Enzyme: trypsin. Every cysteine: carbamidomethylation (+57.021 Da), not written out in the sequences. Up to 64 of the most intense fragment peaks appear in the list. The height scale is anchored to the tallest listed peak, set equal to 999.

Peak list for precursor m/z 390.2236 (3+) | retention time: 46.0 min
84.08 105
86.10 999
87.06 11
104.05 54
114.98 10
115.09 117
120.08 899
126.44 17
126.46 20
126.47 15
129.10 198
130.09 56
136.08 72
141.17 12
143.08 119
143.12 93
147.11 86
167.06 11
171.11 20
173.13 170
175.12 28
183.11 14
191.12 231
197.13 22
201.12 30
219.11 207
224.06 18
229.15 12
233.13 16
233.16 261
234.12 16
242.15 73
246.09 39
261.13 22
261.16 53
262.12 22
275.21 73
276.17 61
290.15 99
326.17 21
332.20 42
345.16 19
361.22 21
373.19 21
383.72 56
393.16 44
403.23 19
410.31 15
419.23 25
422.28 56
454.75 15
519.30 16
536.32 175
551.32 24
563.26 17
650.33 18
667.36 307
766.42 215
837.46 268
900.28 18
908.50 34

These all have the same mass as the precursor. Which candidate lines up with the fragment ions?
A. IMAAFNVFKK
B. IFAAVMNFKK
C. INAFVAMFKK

IFAAVMNFKK, choice B.

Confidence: 99%
Assignments: 147.11 [y1], 275.21 [y2], 422.28 [y3], 536.32 [y4], 667.36 [y5], 766.42 [y6], 383.72 [y6 2+], 837.46 [y7], 419.23 [y7 2+], 908.50 [y8], 454.75 [y8 2+], 261.16 [b2], 332.20 [b3], 403.23 [b4], 129.10 [y1-H2O], 130.09 [y1-NH3], 650.33 [y5-NH3], 233.16 [a2], 115.09 [internal AA-CO], 143.08 [internal AA], 143.12 [internal AV-CO], 171.11 [internal AV], 191.12 [internal FA-CO], 219.11 [internal FA], 234.12 [internal NF-CO], 242.15 [internal AAV], 246.09 [internal MN], 262.12 [internal NF], 276.17 [internal FK], 290.15 [internal FAA], 345.16 [internal VMN], 393.16 [internal MNF], 84.08 [immonium K-NH3], 86.10 [immonium L/I], 87.06 [immonium N], 104.05 [immonium M], 120.08 [immonium F]